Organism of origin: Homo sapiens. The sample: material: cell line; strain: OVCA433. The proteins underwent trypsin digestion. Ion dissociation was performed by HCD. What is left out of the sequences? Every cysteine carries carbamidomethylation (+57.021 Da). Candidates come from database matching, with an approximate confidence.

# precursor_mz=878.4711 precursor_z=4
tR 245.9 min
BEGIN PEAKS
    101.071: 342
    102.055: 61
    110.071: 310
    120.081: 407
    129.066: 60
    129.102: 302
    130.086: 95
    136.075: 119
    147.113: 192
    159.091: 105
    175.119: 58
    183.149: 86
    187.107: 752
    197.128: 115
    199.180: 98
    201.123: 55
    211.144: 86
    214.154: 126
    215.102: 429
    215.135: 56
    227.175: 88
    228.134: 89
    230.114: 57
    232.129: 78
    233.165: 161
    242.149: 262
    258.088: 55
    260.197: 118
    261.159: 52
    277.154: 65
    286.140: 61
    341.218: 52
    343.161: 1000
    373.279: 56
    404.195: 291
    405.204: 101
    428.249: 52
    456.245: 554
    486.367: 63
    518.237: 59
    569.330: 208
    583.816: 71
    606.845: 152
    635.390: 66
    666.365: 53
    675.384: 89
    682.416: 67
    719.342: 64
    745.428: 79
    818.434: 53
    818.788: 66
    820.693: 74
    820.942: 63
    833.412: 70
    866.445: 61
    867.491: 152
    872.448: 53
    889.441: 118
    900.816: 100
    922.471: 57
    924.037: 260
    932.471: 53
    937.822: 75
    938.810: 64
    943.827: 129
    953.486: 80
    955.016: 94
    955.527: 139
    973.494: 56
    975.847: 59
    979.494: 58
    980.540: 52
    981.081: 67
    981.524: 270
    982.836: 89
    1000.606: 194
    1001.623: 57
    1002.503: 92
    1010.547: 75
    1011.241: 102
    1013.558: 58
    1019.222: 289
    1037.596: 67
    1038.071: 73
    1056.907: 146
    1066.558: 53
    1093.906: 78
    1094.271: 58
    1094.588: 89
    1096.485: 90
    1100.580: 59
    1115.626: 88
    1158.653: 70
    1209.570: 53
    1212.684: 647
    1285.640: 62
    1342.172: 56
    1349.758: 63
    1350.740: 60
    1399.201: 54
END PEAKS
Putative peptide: DVQIILESCHNQNILGTILHPN(+0.98)GNITELLLK
P(correct): 98%
Could also be: none close
PTMs: deamidation on N22; Chemical formula: C154H256N42O49S; Precursor mass error: +0.0 ppm; Backbone bonds with an ion: 19 of 30; Source protein: Staphylococcal nuclease domain-containing protein 1 (SND1, Q7KZF4); Protein positions: 260-290; Organism: Homo sapiens; Observed mass: 3509.855 Da; Residues the ladder does not order: D1-V2, S8-H10, N11-Q12, N13-I14, G16-L19, G23-I25, T26-E27
Fragment matches:
101.071 → imm Q
102.055 → imm E
110.071 → imm H
129.102 → y1-H2O
130.086 → y1-NH3
147.113 → y1
187.107 → a2
199.180 → internal II-CO
214.154 → internal QI-CO
215.102 → b2
227.175 → internal II
228.134 → internal VQ
242.149 → internal QI
260.197 → y2
341.218 → internal VQI
343.161 → b3
373.279 → y3
428.249 → a4
456.245 → b4
486.367 → y4
569.330 → b5
606.845 → y11 2+
666.365 → y12-H2O 2+
675.384 → y12 2+
682.416 → b6
719.342 → b12 2+
867.491 → y16 2+
889.441 → b15 2+
900.816 → y24 3+
924.037 → y17 2+
932.471 → b25 3+
943.827 → y25 3+
981.524 → y26 3+
1000.606 → y9
1019.222 → y27 3+
1037.596 → y19 2+
1056.907 → y28 3+
1115.626 → y10
1158.653 → y21 2+
1212.684 → y11
1349.758 → y12